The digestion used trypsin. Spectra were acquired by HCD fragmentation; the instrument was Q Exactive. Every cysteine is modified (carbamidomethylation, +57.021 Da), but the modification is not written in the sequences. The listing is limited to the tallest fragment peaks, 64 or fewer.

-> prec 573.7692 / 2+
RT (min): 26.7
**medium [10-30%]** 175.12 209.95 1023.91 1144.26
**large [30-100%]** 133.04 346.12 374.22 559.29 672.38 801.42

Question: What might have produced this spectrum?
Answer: CGQELGQAQR
Assignment confidence: very strong, 99%

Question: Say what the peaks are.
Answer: [(559.29, "y5"), (801.42, "y7"), (672.38, "y6"), (133.04, "a1"), (346.12, "b3"), (374.22, "y3"), (175.12, "y1")]

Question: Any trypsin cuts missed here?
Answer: No site was missed.

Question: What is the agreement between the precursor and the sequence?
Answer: Calculation gives m/z 573.7697, hence an error of -0.8 ppm.

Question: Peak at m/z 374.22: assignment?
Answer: The peak at m/z 374.22 is y3: the last 3 residues (AQR), charge 1+.

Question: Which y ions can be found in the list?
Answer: y1, y3, y5, y6 and y7.